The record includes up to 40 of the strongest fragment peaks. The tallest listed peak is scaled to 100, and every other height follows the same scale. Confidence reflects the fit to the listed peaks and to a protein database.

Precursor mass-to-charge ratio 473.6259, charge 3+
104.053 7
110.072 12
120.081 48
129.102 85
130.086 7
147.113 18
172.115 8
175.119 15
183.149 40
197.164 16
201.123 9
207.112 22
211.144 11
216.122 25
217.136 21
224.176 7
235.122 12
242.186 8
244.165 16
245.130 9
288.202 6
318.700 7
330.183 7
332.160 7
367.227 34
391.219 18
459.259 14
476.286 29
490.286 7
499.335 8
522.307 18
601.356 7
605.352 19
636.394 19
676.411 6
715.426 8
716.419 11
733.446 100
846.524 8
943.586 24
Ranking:
1. KLSFPLPHRVPK	firm, 99%
Molecular formula: C68H111N19O14; Theoretical neutral mass: 1417.8558 Da; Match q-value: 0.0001; Protein: 60S ribosomal protein L20 (NCU08389, V5IQT8); Protein positions: 147-158; Precursor neutral mass: 1417.856 Da; Order not shown by the fragments: K1-L2, S3-F4, R9-V10
Annotation: {"733.446": "y6", "129.102": "y1-H2O", "120.081": "imm(F)", "183.149": "int. PL-CO", "367.227": "y6²⁺", "476.286": "b4", "943.586": "y8", "636.394": "y5", "147.113": "y1", "391.219": "int. PHR", "244.165": "y2", "459.259": "b4-NH3", "110.072": "imm(H)", "716.419": "y6-NH3", "211.144": "int. PL", "201.123": "int. LS", "245.130": "int. FP", "846.524": "y7", "242.186": "b2", "499.335": "y4", "318.700": "y5²⁺", "332.160": "int. SFP", "601.356": "int. PLPHR", "130.086": "y1-NH3", "490.286": "int. PHRV", "224.176": "b2-H2O"}

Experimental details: The sample was obtained from Neurospora crassa. The proteins underwent trypsin digestion. Tandem mass spectra were obtained on Q Exactive.